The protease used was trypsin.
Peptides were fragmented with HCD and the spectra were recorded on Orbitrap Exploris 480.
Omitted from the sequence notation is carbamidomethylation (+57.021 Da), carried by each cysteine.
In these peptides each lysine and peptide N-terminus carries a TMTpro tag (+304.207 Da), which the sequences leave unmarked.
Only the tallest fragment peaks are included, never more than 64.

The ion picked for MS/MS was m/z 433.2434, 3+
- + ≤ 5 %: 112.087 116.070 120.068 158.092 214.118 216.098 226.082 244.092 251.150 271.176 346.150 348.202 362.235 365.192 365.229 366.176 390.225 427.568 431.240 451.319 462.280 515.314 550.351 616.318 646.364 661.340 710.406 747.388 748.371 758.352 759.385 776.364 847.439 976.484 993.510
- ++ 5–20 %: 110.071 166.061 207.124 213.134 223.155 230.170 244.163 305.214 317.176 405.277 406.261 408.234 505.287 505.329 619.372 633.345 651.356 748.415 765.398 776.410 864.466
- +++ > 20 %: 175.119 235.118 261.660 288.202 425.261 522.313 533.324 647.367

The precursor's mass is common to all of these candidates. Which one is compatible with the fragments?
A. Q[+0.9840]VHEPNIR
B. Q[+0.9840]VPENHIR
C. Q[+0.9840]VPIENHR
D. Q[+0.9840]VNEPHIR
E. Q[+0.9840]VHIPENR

D (Q[+0.9840]VNEPHIR). Count of matched b and y ions: 5 for A, 7 for B, 4 for C, 12 for D and 5 for E.

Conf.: 0.99
Assigned peaks: immonium H 110.07, immonium R-NH3 112.09, y1-NH3 158.09, y1 175.12, PH-CO internal 207.12, y3²⁺ 213.13, VN internal 214.12, NE-CO internal 216.10, HI-CO internal 223.16, NE-H2O internal 226.08, PH internal 235.12, NE internal 244.09, HI internal 251.15, y4²⁺ 261.66, y2-NH3 271.18, y2 288.20, cleaved tag 305.21, y5-H2O²⁺ 317.18, PHI internal 348.20, a1 406.26, y3-NH3 408.23, y3 425.26, precursor-NH3³⁺ 427.57, y4-NH3 505.29, a2 505.33, b2-H2O 515.31, y4 522.31, b2 533.32, a3 619.37, y5-H2O 633.35, b3 647.37, y5 651.36, y6-H2O 747.39, y6-NH3 748.37, a4 748.42, b4-NH3 759.39, y6 765.40, b4 776.41, y7-NH3 847.44, y7 864.47